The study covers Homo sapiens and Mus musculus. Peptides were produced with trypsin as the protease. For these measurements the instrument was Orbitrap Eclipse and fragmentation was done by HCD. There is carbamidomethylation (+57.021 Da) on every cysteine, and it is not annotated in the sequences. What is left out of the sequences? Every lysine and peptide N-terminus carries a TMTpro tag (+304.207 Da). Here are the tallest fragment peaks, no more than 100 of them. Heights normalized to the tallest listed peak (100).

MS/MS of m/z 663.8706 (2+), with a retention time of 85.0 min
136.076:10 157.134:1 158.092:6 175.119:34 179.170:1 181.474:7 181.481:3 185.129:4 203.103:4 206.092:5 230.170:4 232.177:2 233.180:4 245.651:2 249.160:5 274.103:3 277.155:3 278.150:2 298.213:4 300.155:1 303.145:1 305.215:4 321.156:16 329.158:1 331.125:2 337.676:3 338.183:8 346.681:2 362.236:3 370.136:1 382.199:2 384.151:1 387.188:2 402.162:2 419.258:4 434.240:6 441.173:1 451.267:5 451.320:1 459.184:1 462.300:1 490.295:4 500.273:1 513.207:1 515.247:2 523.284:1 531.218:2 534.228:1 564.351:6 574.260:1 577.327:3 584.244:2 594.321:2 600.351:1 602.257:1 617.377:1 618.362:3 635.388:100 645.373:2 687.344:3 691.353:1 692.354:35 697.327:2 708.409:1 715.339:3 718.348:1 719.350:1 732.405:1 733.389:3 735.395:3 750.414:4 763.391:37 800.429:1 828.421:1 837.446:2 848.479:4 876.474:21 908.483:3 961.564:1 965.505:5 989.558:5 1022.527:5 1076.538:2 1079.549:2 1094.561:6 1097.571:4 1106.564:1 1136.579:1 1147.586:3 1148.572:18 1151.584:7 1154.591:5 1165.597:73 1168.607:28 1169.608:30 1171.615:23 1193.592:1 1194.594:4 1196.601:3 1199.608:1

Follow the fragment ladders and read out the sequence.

Precursor: m/z 663.8706; charge: 2+; neutral mass: 1325.727 Da.

Stepping through the y ions from the C-terminus, beginning from water plus a proton (19.018):
y1 175.119: +156.101 = R
y2 338.183: +163.064 = Y
y3 451.267: +113.084 = L/I
y4 564.351: +113.084 = L/I
y5 635.388: +71.037 = A
y6 750.414: +115.026 = D
y7 837.446: +87.032 = S
y8 908.483: +71.037 = A
y9 965.505: +57.022 = G
Subtracting the last y ion from MH+: 361.23 = G with the terminal +304.21

b fragments, read from the N-terminus, starting with one proton (1.007):
b1 362.236: +361.229 = G with the terminal +304.21
b2 419.258: +57.022 = G
b3 490.295: +71.037 = A
b4 577.327: +87.032 = S
b5 692.354: +115.027 = D
b6 763.391: +71.037 = A
b7 876.474: +113.083 = L/I
b8 989.558: +113.084 = L/I
Final b -> MH+ less water: 319.17 = a gap that fits R + Y (order open)

Peptide match GGASDALLYR; calc. mass 1325.726 Da. Note that the steps do not separate L from I.

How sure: 99%
Peaks accounted for: 175.119 (y1 +R), 338.183 (y2 +Y), 451.267 (y3 +L), 564.351 (y4 +L), 635.388 (y5 +A), 750.414 (y6 +D), 837.446 (y7 +S), 908.483 (y8 +A), 965.505 (y9 +G), 362.236 (b1 +G), 419.258 (b2 +G), 490.295 (b3 +A), 577.327 (b4 +S), 692.354 (b5 +D), 763.391 (b6 +A), 876.474 (b7 +L), 989.558 (b8 +L), 158.092 (y1-NH3), 321.156 (y2-NH3), 434.240 (y3-NH3), 618.362 (y5-NH3), 732.405 (y6-H2O), 733.389 (y6-NH3), 462.300 (a3), 735.395 (a6), 848.479 (a7), 961.564 (a8), 157.134 (internal AL-CO), 185.129 (internal AL), 249.160 (internal LY-CO), 274.103 (internal ASD), 277.155 (internal LY), 298.213 (internal ALL), 300.155 (internal DAL), 331.125 (internal GASD), 387.188 (internal SDAL), 136.076 (immonium Y), 305.215 (intact tag)